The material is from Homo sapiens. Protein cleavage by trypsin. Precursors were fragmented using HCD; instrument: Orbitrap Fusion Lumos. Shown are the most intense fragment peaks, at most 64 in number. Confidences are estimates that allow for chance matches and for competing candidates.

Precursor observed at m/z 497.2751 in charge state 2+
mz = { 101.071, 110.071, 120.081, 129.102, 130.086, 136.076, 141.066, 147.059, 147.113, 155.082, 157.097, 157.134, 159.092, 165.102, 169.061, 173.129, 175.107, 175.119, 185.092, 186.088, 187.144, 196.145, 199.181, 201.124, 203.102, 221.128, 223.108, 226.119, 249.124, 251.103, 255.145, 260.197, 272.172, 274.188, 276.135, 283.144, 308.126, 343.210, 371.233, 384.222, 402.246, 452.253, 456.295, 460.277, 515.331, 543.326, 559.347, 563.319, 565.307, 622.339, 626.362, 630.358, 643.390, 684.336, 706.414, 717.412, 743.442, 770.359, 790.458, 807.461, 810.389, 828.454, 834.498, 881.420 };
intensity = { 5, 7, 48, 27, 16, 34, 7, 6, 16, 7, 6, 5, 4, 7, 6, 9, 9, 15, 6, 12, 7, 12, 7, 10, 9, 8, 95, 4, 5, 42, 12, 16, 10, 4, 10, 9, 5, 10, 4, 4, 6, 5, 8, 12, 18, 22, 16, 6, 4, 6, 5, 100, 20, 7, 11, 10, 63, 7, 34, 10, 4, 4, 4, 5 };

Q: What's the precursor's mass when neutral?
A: Mass (neutral) 992.536 Da, computed as (m/z − 1.00728) × 2.

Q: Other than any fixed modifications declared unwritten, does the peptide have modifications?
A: Nope.

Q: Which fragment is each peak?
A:
  175.119 y1
  272.172 y2
  343.210 y3
  456.295 y4
  543.326 y5
  630.358 y6
  743.442 y7
  251.103 b2
  255.145 y2-17
  223.108 a2
  173.129 internal-IS-28
  201.124 internal-IS
  136.076 immonium Y

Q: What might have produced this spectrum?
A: SYISSLAPR
How sure: fairly high

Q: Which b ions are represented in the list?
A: b2.

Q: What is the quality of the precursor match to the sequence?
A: The m/z should be 497.2718 in theory, so the error is +6.6 ppm.